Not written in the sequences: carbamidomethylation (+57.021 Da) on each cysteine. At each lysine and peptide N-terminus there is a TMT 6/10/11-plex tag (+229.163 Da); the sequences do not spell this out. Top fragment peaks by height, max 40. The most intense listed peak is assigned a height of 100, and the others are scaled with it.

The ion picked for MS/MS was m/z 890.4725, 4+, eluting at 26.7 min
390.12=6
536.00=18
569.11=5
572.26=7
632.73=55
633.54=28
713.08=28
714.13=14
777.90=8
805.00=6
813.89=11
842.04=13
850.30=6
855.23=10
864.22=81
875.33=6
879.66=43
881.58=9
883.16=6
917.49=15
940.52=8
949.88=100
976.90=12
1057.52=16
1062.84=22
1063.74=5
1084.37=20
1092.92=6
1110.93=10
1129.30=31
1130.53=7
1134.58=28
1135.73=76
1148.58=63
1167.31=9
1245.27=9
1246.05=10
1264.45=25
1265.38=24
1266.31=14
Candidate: GSPTPSGTRPTTGQATPQSQQPPKPPEQSR [99%]
Mods: only the fixed ones
Formula: C145[13C]8H250N44[15N]2O51
Precursor error: +0.5 ppm
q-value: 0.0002
Species: Mus musculus
Measured neutral mass: 3557.861 Da
Annotation:
y(3)	390.12
b(9)^2+ or y(7)^2+	536.00
b(4)	572.26
y(9)^2+	632.73
y(6)	713.08
y(6) iso1	714.13
b(14)^2+	777.90
b(15)^2+	813.89
b(16)-NH3^2+ or b(16)-H2O^2+	855.23
b(16)^2+	864.22
b(18)^2+	976.90
b(20)^2+	1084.37
b(10) or y(8)	1167.31
y(21)^2+ or b(23)^2+	1245.27
y(9)	1264.45
y(9) iso1	1265.38

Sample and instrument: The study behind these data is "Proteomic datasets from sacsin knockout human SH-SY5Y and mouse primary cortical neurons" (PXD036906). Sample source (organism): Mus musculus. The peptides result from digestion with trypsin. Fragmentation | CID. Fragment masses are of low resolution, good to about 0.5 m/z.